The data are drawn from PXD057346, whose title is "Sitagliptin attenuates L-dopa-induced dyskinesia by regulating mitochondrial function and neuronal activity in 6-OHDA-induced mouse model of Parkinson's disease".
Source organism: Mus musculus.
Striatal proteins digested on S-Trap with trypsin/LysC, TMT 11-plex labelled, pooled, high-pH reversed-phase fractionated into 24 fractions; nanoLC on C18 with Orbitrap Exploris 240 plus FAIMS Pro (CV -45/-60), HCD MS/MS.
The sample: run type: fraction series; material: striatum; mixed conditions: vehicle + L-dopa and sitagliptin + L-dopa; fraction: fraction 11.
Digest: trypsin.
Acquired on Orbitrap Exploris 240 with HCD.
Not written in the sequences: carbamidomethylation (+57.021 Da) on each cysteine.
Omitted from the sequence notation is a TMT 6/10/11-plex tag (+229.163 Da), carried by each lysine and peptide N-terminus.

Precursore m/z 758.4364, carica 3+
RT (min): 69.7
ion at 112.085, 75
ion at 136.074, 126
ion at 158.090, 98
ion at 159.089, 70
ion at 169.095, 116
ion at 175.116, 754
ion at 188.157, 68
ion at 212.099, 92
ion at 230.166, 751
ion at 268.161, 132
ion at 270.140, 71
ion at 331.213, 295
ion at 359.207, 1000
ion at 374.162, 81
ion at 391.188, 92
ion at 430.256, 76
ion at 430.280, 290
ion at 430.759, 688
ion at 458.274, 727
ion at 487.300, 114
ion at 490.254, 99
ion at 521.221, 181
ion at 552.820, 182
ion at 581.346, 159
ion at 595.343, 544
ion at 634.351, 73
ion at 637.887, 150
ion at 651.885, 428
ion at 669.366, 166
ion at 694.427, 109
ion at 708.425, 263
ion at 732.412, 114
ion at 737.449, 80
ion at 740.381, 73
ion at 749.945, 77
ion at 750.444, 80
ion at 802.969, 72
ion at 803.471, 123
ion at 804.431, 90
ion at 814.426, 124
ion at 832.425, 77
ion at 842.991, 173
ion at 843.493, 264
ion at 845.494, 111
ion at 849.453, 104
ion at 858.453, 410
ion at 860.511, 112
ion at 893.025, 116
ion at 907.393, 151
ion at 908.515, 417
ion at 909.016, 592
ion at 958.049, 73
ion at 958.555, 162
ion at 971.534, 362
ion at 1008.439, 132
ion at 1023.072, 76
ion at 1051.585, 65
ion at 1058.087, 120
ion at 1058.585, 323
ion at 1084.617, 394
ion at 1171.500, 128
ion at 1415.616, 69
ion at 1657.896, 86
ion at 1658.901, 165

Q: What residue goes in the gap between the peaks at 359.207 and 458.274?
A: Spacing 99.067 -> valine (V), residue mass 99.068.

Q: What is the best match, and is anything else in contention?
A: EVPNYKLITPAVVSER
Confidence: almost certain
Competing matches: none in contention

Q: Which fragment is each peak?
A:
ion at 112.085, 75 imm. R-NH3
ion at 136.074, 126 imm. Y
ion at 158.090, 98 y1-NH3
ion at 159.089, 70 n/a
ion at 169.095, 116 internal-PA
ion at 175.116, 754 y1
ion at 188.157, 68 n/a
ion at 212.099, 92 internal-PN
ion at 230.166, 751 whole tag
ion at 268.161, 132 internal-PAV
ion at 270.140, 71 internal-TPA
ion at 331.213, 295 a1
ion at 359.207, 1000 b1
ion at 374.162, 81 y3-NH3
ion at 391.188, 92 y3
ion at 430.256, 76 n/a
ion at 430.280, 290 a2
ion at 430.759, 688 n/a
ion at 458.274, 727 b2
ion at 487.300, 114 n/a
ion at 490.254, 99 y4
ion at 521.221, 181 n/a
ion at 552.820, 182 n/a
ion at 581.346, 159 n/a
ion at 595.343, 544 b6^2+
ion at 634.351, 73 n/a
ion at 637.887, 150 n/a
ion at 651.885, 428 b7^2+
ion at 669.366, 166 b4
ion at 694.427, 109 n/a
ion at 708.425, 263 b8^2+
ion at 732.412, 114 internal-PNYK
ion at 737.449, 80 n/a
ion at 740.381, 73 y7-NH3
ion at 749.945, 77 b9-H2O^2+
ion at 750.444, 80 b9-H2O^2+ isotope
ion at 802.969, 72 y12^2+
ion at 803.471, 123 y12^2+ isotope
ion at 804.431, 90 a5
ion at 814.426, 124 n/a
ion at 832.425, 77 b5
ion at 842.991, 173 b11^2+
ion at 843.493, 264 b11^2+ isotope
ion at 845.494, 111 internal-PNYKL
ion at 849.453, 104 n/a
ion at 858.453, 410 y8
ion at 860.511, 112 n/a
ion at 893.025, 116 n/a
ion at 907.393, 151 n/a
ion at 908.515, 417 y14^2+
ion at 909.016, 592 y14^2+ isotope
ion at 958.049, 73 y15^2+
ion at 958.555, 162 y15^2+ isotope
ion at 971.534, 362 y9
ion at 1008.439, 132 n/a
ion at 1023.072, 76 n/a
ion at 1051.585, 65 n/a
ion at 1058.087, 120 n/a
ion at 1058.585, 323 n/a
ion at 1084.617, 394 y10
ion at 1171.500, 128 n/a
ion at 1415.616, 69 n/a
ion at 1657.896, 86 n/a
ion at 1658.901, 165 n/a